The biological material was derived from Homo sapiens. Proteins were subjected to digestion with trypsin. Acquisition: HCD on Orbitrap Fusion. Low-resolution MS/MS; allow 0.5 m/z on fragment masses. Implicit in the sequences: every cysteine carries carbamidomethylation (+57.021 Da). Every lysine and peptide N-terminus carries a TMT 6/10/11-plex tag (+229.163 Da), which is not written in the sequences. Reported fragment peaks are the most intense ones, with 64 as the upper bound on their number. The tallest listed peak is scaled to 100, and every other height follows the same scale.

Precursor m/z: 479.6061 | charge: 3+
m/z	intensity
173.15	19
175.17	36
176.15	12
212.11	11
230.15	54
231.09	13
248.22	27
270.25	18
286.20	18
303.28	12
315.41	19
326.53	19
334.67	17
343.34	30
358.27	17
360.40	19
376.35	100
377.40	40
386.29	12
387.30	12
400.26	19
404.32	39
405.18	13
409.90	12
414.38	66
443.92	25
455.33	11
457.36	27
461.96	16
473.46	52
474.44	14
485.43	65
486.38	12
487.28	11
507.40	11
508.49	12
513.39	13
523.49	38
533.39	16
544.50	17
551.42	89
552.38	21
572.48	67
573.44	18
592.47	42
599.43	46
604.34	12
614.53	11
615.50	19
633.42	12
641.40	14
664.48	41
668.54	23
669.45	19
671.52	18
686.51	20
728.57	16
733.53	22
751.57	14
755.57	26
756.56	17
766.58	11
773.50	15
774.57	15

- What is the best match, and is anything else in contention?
  - LAANSSLFTQR (99%)

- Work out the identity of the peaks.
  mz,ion
175.17,y1
303.28,y2
404.32,y3
551.42,y4
664.48,y5
751.57,y6
376.35,y6++
343.34,b1
414.38,b2
485.43,b3
599.43,b4
686.51,b5
773.50,b6
443.92,b7++
286.20,y2-NH3
533.39,y4-H2O
386.29,y3-H2O or a2
387.30,b6++ or y3-NH3
405.18,y3 M+1
486.38,b3 M+1
552.38,y4 M+1

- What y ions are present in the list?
  y1, y2, y3, y4, y5 and y6.

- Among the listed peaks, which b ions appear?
  b1, b2, b3, b4, b5, b6 and b7.

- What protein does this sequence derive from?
  Citron Rho-interacting kinase (CIT, O14578), residues 790 to 800.